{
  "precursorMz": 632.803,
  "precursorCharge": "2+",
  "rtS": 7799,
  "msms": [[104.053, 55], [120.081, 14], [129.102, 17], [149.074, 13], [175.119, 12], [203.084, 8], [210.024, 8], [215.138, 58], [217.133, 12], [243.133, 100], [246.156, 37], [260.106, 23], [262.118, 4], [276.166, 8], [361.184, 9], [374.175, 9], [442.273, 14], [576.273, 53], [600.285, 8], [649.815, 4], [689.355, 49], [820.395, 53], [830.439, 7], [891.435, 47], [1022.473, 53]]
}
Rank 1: LEMAMLSQDAR (confident, 99%)
Modifications: none
Formula: C51H89N15O18S2
Calculated monoisotopic mass: 1263.5951 Da
Bonds covered: 8 of 10
Protein's organism: Pseudomonas putida
Peak annotations:
104.053 Imm-M
175.119 y1
203.084 internal MA
215.138 a2
243.133 b2
246.156 y2
361.184 y3
374.175 b3
576.273 y5
689.355 y6
820.395 y7
891.435 y8
1022.473 y9

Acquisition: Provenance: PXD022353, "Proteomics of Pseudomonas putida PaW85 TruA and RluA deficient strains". Species of origin: Pseudomonas putida KT2440. The sample: strain: PaW85 (KT2440 isogenic); material: whole cells; genotype: truA deletion; medium: M9 glucose + casamino acids; time: mid-log phase. Peptides were generated by digestion with trypsin. Measured on LTQ Orbitrap XL.